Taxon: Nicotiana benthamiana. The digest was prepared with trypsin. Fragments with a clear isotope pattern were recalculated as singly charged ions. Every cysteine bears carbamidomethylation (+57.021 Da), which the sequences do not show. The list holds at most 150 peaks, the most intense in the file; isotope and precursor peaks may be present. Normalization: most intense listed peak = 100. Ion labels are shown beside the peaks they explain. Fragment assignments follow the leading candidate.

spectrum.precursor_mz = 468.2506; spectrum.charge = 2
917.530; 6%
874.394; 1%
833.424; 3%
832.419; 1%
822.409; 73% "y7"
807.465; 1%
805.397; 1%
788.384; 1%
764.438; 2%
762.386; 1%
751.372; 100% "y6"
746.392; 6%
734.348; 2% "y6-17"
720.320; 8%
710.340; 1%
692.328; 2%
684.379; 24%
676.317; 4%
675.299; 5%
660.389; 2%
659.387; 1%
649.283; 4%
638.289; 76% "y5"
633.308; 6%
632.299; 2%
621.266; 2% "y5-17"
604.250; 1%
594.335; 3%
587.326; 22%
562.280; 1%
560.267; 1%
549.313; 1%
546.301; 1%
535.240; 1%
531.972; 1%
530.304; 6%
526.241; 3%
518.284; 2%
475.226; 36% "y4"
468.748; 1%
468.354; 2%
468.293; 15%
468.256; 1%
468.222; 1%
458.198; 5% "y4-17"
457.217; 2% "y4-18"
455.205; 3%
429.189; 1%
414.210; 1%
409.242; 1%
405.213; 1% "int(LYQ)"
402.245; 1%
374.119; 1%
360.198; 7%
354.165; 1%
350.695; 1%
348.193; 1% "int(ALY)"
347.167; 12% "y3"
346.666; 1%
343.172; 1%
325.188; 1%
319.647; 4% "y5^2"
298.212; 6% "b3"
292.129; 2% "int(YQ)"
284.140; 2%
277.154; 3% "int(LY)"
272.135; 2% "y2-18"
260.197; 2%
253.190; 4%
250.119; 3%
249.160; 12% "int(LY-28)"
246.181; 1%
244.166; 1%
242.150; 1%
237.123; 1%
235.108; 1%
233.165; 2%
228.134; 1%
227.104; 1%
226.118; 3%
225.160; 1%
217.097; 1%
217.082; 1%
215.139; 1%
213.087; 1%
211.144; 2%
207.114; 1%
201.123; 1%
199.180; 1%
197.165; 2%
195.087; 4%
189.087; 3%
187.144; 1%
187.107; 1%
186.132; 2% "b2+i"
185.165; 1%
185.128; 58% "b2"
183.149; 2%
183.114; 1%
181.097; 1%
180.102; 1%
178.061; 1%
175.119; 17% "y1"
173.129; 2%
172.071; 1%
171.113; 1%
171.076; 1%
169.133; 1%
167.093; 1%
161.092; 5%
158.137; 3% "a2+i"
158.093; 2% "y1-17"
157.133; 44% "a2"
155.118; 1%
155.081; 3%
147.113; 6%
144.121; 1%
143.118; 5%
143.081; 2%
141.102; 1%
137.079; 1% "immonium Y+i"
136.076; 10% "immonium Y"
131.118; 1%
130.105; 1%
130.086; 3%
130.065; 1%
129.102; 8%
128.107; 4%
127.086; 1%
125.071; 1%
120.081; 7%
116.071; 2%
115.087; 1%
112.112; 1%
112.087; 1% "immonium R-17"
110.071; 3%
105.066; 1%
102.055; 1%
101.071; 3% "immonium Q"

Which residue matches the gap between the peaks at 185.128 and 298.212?
The spacing comes out at 113.084. That corresponds to leucine or isoleucine (L/I), residue mass 113.084.

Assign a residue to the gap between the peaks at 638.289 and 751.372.
The peaks are 113.083 apart, matching leucine or isoleucine (L/I) with residue mass 113.084.

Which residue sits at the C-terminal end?
Arginine, i.e. R.

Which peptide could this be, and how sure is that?
1) IALYQGDR | 99%

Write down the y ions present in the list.
y1, y3, y4, y5, y6 and y7.

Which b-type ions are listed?
b2 and b3.

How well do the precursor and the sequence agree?
The error is -0.6 ppm relative to the theoretical m/z of 468.2509.